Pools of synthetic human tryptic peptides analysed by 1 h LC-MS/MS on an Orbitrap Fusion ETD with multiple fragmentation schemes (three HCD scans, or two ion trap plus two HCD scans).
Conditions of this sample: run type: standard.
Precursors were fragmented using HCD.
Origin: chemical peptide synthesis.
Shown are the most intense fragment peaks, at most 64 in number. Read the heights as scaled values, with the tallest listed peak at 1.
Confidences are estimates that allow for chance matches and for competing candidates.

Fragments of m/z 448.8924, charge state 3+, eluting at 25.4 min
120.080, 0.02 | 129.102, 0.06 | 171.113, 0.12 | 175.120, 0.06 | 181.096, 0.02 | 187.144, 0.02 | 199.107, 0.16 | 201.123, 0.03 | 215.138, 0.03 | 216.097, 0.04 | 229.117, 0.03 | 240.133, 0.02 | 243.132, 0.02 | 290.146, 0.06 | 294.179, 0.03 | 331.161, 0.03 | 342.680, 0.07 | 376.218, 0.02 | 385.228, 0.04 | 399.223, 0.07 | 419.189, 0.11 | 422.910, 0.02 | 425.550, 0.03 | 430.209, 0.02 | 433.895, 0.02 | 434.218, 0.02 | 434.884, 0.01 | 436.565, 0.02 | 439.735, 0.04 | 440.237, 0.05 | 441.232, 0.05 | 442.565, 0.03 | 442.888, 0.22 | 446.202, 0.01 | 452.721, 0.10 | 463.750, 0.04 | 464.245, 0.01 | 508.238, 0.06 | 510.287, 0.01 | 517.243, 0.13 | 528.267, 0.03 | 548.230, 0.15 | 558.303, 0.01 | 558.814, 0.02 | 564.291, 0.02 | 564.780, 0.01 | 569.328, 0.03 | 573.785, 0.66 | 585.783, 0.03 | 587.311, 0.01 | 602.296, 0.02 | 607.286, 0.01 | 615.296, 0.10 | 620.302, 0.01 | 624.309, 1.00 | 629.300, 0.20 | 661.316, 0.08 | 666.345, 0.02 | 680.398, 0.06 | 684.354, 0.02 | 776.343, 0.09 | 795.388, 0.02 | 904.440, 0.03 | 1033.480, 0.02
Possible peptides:
1. PTLEKDLEEDR, probability 0.99
Modifications: none
Elemental formula: C56H93N15O23
Monoisotopic mass: 1343.6569 Da
Precursor mass error: -1.1 ppm
Bonds covered: 10 of 10
Neutral mass: 1343.655 Da
Stretches of unproven order: none
Fragment ions:
120.080, 0.02 unknown | 129.102, 0.06 unknown | 171.113, 0.12 a2 | 175.120, 0.06 y1 | 181.096, 0.02 b2-H2O | 187.144, 0.02 internal-TL-CO | 199.107, 0.16 b2 | 201.123, 0.03 internal-DL-CO | 215.138, 0.03 internal-TL | 216.097, 0.04 unknown | 229.117, 0.03 internal-DL | 240.133, 0.02 unknown | 243.132, 0.02 internal-LE | 290.146, 0.06 y2 | 294.179, 0.03 b3-H2O | 331.161, 0.03 y5(2+) | 342.680, 0.07 b6(2+) | 376.218, 0.02 unknown | 385.228, 0.04 unknown | 399.223, 0.07 b7(2+) | 419.189, 0.11 y3 | 422.910, 0.02 unknown | 425.550, 0.03 unknown | 430.209, 0.02 unknown | 433.895, 0.02 unknown | 434.218, 0.02 unknown | 434.884, 0.01 unknown | 436.565, 0.02 unknown | 439.735, 0.04 unknown | 440.237, 0.05 unknown | 441.232, 0.05 b4 | 442.565, 0.03 unknown | 442.888, 0.22 precursor-H2O(3+) | 446.202, 0.01 unknown | 452.721, 0.10 y7(2+) | 463.750, 0.04 b8(2+) | 464.245, 0.01 unknown | 508.238, 0.06 y8-H2O(2+) | 510.287, 0.01 unknown | 517.243, 0.13 y8(2+) | 528.267, 0.03 b9(2+) | 548.230, 0.15 y4 | 558.303, 0.01 unknown | 558.814, 0.02 unknown | 564.291, 0.02 unknown | 564.780, 0.01 y9-H2O(2+) | 569.328, 0.03 b5 | 573.785, 0.66 y9(2+) | 585.783, 0.03 b10(2+) | 587.311, 0.01 unknown | 602.296, 0.02 unknown | 607.286, 0.01 unknown | 615.296, 0.10 unknown | 620.302, 0.01 unknown | 624.309, 1.00 y10(2+) | 629.300, 0.20 unknown | 661.316, 0.08 y5 | 666.345, 0.02 b6-H2O | 680.398, 0.06 unknown | 684.354, 0.02 b6 | 776.343, 0.09 y6 | 795.388, 0.02 unknown | 904.440, 0.03 y7 | 1033.480, 0.02 y8